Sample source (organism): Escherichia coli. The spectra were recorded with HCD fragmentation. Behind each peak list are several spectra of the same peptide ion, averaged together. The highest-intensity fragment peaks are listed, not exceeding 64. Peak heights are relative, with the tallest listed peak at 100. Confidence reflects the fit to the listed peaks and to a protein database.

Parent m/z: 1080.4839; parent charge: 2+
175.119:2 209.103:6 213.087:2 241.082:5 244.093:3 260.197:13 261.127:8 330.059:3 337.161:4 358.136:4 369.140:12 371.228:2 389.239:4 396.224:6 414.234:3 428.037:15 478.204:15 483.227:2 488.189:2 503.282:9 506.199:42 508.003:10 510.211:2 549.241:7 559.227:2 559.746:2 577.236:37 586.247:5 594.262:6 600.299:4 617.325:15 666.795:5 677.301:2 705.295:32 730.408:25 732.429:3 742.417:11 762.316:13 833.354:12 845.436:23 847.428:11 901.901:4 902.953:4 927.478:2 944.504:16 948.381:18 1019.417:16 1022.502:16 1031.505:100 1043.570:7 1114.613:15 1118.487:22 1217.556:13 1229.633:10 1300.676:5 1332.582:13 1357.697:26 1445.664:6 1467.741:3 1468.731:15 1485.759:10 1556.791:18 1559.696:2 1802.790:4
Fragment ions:
y2+ 260.197
y3+ 389.239
y4+ 503.282
y5+ 617.325
y6+ 730.408
y7+ 845.436
y8+ 944.504
y9+ 1043.570
y10+ 1114.613
y11+ 1229.633
y12+ 1300.676
y13+ 1357.697
y14+ 1485.759
y15+ 1556.791
y16++ 847.428
y3-H2O+ 371.228
y5-NH3+ 600.299
y8-NH3+ 927.478
y14-H2O+ 1467.741
y14-NH3+ 1468.731
b2-H3PO4+ 241.082
b3-H3PO4+ 369.140
b4-H3PO4+ 506.199
b5-H3PO4+ 577.236
b6-H3PO4+ 705.295
b7-H3PO4+ 762.316
b8-H3PO4+ 833.354
b9-H3PO4+ 948.381
b10-H3PO4+ 1019.417
b10-H3PO4++ 510.211
b11-H3PO4+ 1118.487
b11-H3PO4++ 559.746
b12-H3PO4+ 1217.556
b13-H3PO4+ 1332.582
b13-H3PO4++ 666.795
b14-H3PO4+ 1445.664
b15-H3PO4+ 1559.696
b17-H3PO4+ 1802.790
b17-H3PO4++ 901.901
int(HA) 209.103
int(NE) 244.093
int(QHA) 337.161
int(NNE) 358.136
Candidate sequences:
#1 [Acetyl]-S[Phospho]EQHAQGADAVVDLNNELK (confidence 0.99)
Formula: C86H139N26O37P
Protein: Lysine--tRNA ligase (lysS, P0A8N3)
Protein positions: 2-20
Protein's organism: Escherichia coli